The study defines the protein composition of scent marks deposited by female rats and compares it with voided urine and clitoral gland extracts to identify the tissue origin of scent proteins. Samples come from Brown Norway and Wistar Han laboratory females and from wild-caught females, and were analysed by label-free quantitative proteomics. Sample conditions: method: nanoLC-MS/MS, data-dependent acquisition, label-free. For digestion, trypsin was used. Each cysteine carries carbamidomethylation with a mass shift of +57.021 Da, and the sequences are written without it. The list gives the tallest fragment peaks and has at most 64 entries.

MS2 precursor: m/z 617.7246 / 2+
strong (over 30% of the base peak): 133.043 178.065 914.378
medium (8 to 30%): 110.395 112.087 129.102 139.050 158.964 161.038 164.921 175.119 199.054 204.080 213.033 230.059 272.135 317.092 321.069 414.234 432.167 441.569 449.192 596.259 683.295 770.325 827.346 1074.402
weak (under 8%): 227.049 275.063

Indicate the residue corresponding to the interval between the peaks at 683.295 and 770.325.
Gap 87.030: serine (S), residue mass 87.032.

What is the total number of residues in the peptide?
Length: 10 residues.

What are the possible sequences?
  CCSGSSFCNR, probability 99%

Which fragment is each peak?
112.087 imm. R-NH3, 133.043 a1, 175.119 y1, 272.135 y2-NH3, 321.069 b2, 432.167 y3-NH3, 449.192 y3, 596.259 y4, 683.295 y5, 770.325 y6, 827.346 y7, 914.378 y8, 1074.402 y9

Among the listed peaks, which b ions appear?
b2.

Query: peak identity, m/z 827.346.
You are looking at y7 at m/z 827.346, which corresponds to the last 7 residues (GSSFCNR), charge 1+.

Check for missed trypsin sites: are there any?
Zero.

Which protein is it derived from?
UPAR/Ly6 domain-containing protein (Gm9513, A0ABK0LEM8), residues 88 to 97.